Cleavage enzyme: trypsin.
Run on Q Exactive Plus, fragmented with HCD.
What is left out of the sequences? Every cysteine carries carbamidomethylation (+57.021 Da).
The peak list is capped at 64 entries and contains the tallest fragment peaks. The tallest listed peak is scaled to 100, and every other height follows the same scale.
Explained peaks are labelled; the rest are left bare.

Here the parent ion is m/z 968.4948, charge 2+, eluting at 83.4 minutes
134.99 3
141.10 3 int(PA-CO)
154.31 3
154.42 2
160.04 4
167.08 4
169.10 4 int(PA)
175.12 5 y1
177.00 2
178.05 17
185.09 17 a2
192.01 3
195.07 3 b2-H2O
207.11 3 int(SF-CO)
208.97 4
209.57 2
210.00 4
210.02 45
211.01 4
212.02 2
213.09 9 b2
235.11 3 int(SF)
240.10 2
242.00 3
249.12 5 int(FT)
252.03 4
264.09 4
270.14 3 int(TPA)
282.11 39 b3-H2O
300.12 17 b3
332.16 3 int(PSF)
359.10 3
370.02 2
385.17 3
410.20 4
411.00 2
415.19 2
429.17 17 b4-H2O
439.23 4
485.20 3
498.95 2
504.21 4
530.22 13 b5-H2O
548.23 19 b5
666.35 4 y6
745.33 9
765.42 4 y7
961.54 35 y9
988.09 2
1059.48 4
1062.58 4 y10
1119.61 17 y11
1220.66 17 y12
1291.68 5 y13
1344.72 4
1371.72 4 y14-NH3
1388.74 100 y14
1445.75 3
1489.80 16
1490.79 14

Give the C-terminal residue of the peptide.
Arginine [R].

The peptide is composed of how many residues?
It has 19 residues.

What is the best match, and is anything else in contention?
DPSFTPATGTPVVGGLTYR
Est. probability: 99%

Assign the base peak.
The peak at m/z 1388.74 is y14: the last 14 residues (PATGTPVVGGLTYR), charge 1+.

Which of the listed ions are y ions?
y1, y6, y7, y9, y10, y11, y12, y13 and y14.

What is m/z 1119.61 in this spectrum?
m/z: 1119.61 | Ion: y11 | Description: the last 11 residues (GTPVVGGLTYR), charge 1+

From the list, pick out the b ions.
b2, b3 and b5.